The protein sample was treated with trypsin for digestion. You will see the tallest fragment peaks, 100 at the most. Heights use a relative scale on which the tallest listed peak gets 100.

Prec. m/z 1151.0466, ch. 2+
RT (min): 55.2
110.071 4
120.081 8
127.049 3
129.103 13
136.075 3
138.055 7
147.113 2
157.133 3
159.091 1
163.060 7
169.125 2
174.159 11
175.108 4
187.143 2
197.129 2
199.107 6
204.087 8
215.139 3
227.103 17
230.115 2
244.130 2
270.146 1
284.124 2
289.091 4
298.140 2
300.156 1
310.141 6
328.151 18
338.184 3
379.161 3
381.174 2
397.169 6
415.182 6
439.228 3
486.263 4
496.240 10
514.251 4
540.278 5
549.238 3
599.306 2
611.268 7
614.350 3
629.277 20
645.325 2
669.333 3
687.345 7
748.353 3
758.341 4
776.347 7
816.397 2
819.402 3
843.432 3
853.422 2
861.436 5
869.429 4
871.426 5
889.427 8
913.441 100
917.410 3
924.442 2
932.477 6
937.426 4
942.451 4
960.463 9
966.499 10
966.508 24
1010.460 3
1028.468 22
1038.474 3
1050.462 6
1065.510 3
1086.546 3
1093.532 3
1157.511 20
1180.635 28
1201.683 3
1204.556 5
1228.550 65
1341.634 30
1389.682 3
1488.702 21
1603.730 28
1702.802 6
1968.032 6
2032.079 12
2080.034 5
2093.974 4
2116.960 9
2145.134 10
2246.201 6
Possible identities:
1. IAPETSVDFIAEDPEFTTYR 0.99
Modified residues: none | Formula: C104H153N23O36 | Explained intensity: 60% | Bond coverage: 15 of 19 | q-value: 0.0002
Interpreted peaks: 120.081 -> imm(F), 136.075 -> imm(Y), 157.133 -> a2, 199.107 -> internal PE-CO, 227.103 -> internal PE, 298.140 -> internal APE, 310.141 -> internal PET-H2O, 328.151 -> internal PET, 338.184 -> y2, 415.182 -> internal PETS, 439.228 -> y3, 514.251 -> internal PETSV, 540.278 -> y4, 599.306 -> b6, 629.277 -> internal PETSVD, 669.333 -> y5-H2O, 687.345 -> y5, 816.397 -> y6, 913.441 -> y7, 932.477 -> a9, 937.426 -> y16-NH3 2+, 942.451 -> b9-H2O, 960.463 -> b9, 1010.460 -> y17 2+, 1028.468 -> y8, 1050.462 -> y18-NH3 2+, 1157.511 -> y9, 1228.550 -> y10, 1341.634 -> y11, 1488.702 -> y12, 1603.730 -> y13, 1702.802 -> y14, 2116.960 -> y18